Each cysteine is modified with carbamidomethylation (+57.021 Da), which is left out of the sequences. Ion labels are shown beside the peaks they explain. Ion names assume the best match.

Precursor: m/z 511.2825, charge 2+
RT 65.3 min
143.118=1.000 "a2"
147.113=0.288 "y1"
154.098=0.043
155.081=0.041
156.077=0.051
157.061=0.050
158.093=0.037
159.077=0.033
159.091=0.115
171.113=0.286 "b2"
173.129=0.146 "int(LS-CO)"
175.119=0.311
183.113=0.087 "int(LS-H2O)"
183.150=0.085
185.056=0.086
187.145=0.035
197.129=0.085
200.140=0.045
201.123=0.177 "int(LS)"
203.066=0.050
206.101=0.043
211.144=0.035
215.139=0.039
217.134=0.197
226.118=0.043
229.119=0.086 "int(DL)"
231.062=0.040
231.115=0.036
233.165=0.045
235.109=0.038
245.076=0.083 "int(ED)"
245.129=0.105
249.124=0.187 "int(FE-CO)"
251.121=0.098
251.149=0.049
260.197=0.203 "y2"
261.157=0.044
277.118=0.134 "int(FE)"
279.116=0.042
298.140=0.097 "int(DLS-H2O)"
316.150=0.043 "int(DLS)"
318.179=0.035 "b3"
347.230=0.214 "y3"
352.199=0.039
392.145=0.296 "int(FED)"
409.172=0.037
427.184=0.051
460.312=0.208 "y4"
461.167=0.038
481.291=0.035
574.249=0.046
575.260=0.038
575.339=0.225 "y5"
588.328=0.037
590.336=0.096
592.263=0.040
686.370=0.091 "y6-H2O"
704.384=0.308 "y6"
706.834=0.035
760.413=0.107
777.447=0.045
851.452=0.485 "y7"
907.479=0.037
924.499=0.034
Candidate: AVFEDLSLK (prob. 99%)
Calculated monoisotopic mass: 1020.5492 Da; Order taken from the database: A1-V2

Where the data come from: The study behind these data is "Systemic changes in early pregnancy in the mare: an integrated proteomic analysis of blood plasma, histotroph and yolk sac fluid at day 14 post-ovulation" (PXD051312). The sample derives from Equus caballus. Proteolytic enzyme: trypsin. The fragmentation method was HCD.